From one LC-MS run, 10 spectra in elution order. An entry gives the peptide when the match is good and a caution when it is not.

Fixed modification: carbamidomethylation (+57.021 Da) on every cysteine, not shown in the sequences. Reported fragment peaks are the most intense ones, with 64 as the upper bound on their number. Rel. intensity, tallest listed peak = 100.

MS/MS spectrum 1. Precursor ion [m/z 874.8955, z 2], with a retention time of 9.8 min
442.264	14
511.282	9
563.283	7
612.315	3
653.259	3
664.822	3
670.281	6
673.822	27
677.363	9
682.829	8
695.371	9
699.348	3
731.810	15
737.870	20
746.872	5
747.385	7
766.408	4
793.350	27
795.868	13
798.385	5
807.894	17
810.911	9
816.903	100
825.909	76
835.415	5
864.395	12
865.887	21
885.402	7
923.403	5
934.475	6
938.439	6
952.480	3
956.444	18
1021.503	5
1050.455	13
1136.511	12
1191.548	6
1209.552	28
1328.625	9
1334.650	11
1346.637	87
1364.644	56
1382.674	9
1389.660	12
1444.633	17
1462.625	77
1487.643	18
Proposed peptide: SAKPNNSGEAPSS[+79.9663]PTPK
Confidence in the match: 0.90
Other candidates: SAKPNNSGEAPS[+79.9663]SPTPK (0.05)
Localization is not certain.
Precursor mass error: -0.8 ppm
Observed mass: 1747.776 Da
Peaks accounted for for the leading candidate: 442.264 y4 | 511.282 y5-H3PO4 | 612.315 b6 | 682.829 y14-H3PO4++ | 695.371 y7-H3PO4 | 699.348 b7 | 731.810 y14++ | 746.872 y15-H3PO4++ | 766.408 y8-H3PO4 | 793.350 y7 | 795.868 y15++ | 825.909 precursor-H3PO4++ | 864.395 y8 | 865.887 precursor-H2O++ | 885.402 b9 | 938.439 b10-H2O | 952.480 y10-H3PO4 | 956.444 b10 | 1050.455 y10 | 1209.552 b13-H3PO4 | 1364.644 y14-H3PO4 | 1444.633 y14-H2O | 1462.625 y14 | 1487.643 b15-H2O

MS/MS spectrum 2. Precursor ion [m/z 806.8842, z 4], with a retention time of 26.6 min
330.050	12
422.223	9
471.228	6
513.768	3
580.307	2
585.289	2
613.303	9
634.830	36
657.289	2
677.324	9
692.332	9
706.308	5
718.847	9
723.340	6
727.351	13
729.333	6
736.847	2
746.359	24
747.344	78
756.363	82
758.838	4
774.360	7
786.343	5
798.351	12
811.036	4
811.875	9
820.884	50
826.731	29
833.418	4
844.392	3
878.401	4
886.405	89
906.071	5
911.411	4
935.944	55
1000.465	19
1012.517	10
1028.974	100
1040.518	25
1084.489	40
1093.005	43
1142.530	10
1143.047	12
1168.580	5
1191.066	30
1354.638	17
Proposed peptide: RPQYSN[+0.9840]PPVQGEVMEGADNQGAGEQGRPVR
Confidence in the match: 0.75
Other candidates: RPQ[+0.9840]YSNPPVQGEVMEGADNQGAGEQGRPVR (0.15)
Localization is not certain.
Observed mass: 3223.508 Da
Peaks accounted for for the leading candidate: 471.228 b8++ | 513.768 y10++ | 613.303 b11++ | 634.830 y12++ | 692.332 y13++ | 718.847 b13-NH3++ | 727.351 b13++ | 729.333 b6-H2O | 747.344 b6 | 756.363 y15++ | 811.875 y16-H2O++ | 820.884 y16++ | 826.731 y24+++ | 844.392 b7 | 886.405 y17++ | 935.944 y18++ | 1000.465 y19++ | 1012.517 a9 | 1028.974 y20++ | 1040.518 b9 | 1084.489 y21-NH3++ | 1093.005 y21++ | 1142.530 y22++ | 1168.580 b10 | 1191.066 y23++ | 1354.638 b12

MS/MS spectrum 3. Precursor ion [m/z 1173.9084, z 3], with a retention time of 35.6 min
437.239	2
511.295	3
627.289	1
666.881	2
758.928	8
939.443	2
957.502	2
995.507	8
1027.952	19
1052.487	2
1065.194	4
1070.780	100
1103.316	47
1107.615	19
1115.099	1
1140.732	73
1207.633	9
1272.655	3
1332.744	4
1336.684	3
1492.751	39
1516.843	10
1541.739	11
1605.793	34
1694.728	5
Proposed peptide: PLPEPSEQEGESVKAS[+79.9663]QEPSPKPGTEVIPAAPR at M+1
Confidence in the match: 0.70
Other candidates: PLPEPSEQEGES[+79.9663]VKASQEPSPKPGTEVIPAAPR at M+1 (0.15); something unlisted (0.15)
Localization is not certain.
Observed mass: 3518.703 Da (M+1 peak)
Peaks accounted for for the leading candidate: 437.239 b4 | 511.295 y5 | 666.881 y13++ | 758.928 y15++ | 957.502 y19-H3PO4++ | 1107.615 y11 | 1207.633 y24-H3PO4++ | 1332.744 y13 | 1492.751 y29-H3PO4++ | 1516.843 y15 | 1541.739 y29++ | 1605.793 y31-H3PO4++

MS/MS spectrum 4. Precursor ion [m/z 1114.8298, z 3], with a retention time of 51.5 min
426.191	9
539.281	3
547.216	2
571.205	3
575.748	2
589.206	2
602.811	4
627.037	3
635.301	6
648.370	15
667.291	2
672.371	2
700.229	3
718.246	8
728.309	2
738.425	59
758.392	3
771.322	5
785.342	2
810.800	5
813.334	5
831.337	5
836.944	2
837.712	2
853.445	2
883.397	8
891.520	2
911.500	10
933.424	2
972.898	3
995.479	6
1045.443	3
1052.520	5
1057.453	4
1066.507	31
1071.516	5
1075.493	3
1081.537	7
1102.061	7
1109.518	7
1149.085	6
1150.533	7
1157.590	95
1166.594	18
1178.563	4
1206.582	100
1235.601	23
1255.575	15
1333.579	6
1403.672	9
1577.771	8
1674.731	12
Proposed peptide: SADEADELPPDLPKPPS[+79.9663]PAPSS[+79.9663]EDPGLAQPR at M+2
Confidence in the match: 0.55
Other candidates: SADEADELPPDLPKPPS[+79.9663]PAPS[+79.9663]SEDPGLAQPR at M+2 (0.30)
Localization is not certain.
Observed mass: 3341.468 Da (M+2 peak)
Peaks accounted for for the leading candidate: 571.205 b6-H2O | 589.206 b6 | 648.370 PPDLPK internal | 667.291 y12++ | 700.229 b7-H2O | 718.246 b7 | 738.425 y7 | 813.334 b8-H2O | 831.337 b8 | 853.445 y8 | 995.479 y19-H3PO4++ | 1109.518 y21-H3PO4++ | 1206.582 y23-H3PO4++ | 1235.601 y12-H3PO4 | 1255.575 y23++ | 1333.579 y12 | 1403.672 y14-H3PO4

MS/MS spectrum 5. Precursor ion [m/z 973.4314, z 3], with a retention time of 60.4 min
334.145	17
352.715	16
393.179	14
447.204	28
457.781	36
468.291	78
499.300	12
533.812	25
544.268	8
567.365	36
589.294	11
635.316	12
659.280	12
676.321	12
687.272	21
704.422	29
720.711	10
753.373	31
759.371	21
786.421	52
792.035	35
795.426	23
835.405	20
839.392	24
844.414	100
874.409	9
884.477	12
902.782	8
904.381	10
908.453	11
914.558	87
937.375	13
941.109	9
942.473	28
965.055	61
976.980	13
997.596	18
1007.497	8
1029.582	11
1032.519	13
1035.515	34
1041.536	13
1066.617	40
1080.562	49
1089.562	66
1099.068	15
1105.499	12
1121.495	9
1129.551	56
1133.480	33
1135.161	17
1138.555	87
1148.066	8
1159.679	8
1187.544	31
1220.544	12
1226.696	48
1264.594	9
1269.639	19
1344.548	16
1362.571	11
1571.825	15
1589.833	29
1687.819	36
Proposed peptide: ISYT[+79.9663]PPES[+79.9663]PVPSYASST[+79.9663]PLHVPVPR
Confidence in the match: 0.60
Other candidates: IS[+79.9663]YTPPES[+79.9663]PVPSYASST[+79.9663]PLHVPVPR (0.20); something unlisted (0.20)
Localization is not certain.
Observed mass: 2917.272 Da
Peaks accounted for for the leading candidate: 352.715 y6++ | 457.781 y8++ | 468.291 y4 | 499.300 y9-H3PO4++ | 544.268 b5-H3PO4 | 567.365 y5 | 635.316 y11++ | 687.272 PPES[+79.9663]PV internal | 704.422 y6 | 795.426 y15-H3PO4++ | 835.405 y15-H2O++ | 844.414 y15++ | 914.558 y8 | 937.375 b8-H3PO4 | 942.473 y17++ | 976.980 y18-H3PO4++ | 997.596 y9-H3PO4 | 1133.480 b10-H3PO4 | 1138.555 y21-H3PO4++ | 1187.544 y21++ | 1269.639 y11 | 1589.833 y15-H3PO4 | 1687.819 y15

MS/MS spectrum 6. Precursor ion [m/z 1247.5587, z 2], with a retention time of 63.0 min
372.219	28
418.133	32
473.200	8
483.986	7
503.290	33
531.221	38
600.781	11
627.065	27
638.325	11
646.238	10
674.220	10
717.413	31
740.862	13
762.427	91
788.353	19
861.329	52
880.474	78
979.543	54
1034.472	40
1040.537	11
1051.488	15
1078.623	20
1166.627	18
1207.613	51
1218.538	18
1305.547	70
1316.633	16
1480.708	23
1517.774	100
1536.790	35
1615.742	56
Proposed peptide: NSITDS[+79.9663]QMDDVEVVYTIDIQK at M+1
Confidence in the match: 0.35
Other candidates: NS[+79.9663]ITDSQMDDVEVVYTIDIQK at M+1 (0.30); NSIT[+79.9663]DSQMDDVEVVYTIDIQK at M+1 (0.20)
Localization is not certain.
Observed mass: 2493.103 Da (M+1 peak)
Peaks accounted for for the leading candidate: 503.290 y4 | 717.413 y6 | 880.474 y7 | 979.543 y8 | 1078.623 y9 | 1536.790 y13

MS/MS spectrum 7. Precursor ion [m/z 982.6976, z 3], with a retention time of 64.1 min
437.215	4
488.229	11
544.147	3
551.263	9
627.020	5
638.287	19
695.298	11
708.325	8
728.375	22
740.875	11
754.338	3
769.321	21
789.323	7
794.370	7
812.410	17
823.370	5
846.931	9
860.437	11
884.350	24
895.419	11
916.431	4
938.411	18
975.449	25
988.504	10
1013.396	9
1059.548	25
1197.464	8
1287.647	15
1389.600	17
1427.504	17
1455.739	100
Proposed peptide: SVDFNNWKDWEDDS[+79.9663]DEDMSNFDR
Confidence in the match: 0.75
Other candidates: S[+79.9663]VDFNNWKDWEDDSDEDMSNFDR (0.15)
Localization is not certain.
Observed mass: 2945.071 Da
Peaks accounted for for the leading candidate: 437.215 y3 | 551.263 y4 | 638.287 y5 | 769.321 y6 | 884.350 y7 | 1013.396 y8 | 1197.464 y10-H3PO4 | 1427.504 y12-H3PO4

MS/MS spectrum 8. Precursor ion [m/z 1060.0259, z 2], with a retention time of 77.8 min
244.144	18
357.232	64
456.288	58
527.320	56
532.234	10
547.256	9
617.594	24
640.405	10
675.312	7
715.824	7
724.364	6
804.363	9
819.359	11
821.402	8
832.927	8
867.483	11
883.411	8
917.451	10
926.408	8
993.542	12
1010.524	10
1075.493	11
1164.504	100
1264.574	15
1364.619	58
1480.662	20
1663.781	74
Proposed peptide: [+43.0058]-TVLVALDTVSCLEQGNNSR
Confidence in the match: 0.90
Other candidates: n/a
Precursor mass error: -0.1 ppm
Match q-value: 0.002
Observed mass: 2118.037 Da
Peaks accounted for: 244.144 y2-H2O | 456.288 b4 | 527.320 b5 | 547.256 y5 | 640.405 b6 | 675.312 y6 | 804.363 y7 | 917.451 y8 | 1164.504 y10 | 1364.619 y12 | 1663.781 y15

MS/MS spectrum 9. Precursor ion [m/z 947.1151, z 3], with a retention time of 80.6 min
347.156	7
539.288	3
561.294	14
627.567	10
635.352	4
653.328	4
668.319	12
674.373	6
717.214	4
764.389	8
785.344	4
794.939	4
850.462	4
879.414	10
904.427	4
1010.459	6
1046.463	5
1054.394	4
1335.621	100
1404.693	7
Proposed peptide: LPPLNSDIGGSS[+79.9663]ANVPDLMDEFIAER at M+2
Confidence in the match: 0.25
Other candidates: LPPLNSDIGGS[+79.9663]SANVPDLMDEFIAER at M+2 (0.25); LPPLNS[+79.9663]DIGGSSANVPDLMDEFIAER at M+2 (0.05); something unlisted (0.45)
Localization is not certain.
Observed mass: 2838.323 Da (M+2 peak)
Peaks accounted for for the leading candidate: 635.352 y5 | 668.319 y11++ | 764.389 y6 | 850.462 b8 | 879.414 y7 | 1010.459 y8 | 1335.621 y11 | 1404.693 b15-H3PO4

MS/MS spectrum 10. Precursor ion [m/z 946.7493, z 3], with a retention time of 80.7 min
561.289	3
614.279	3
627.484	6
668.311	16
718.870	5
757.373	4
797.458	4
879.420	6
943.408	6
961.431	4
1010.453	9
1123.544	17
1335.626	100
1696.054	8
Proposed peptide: not identified
Observed mass: 2837.226 Da

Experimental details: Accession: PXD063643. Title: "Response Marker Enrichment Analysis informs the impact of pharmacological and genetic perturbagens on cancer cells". The sample derives from Homo sapiens. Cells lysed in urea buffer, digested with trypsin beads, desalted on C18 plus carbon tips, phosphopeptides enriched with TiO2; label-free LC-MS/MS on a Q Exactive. Recorded for this sample: strain: P31/FUJ; material: acute myeloid leukaemia cell line cells; health: acute myeloid leukaemia; treatment: cytarabine; dose: 2 µM; time: 2 h; extract: phosphopeptide enrichment (TiO2). The proteins had been digested by trypsin. Acquisition instrument: Q Exactive.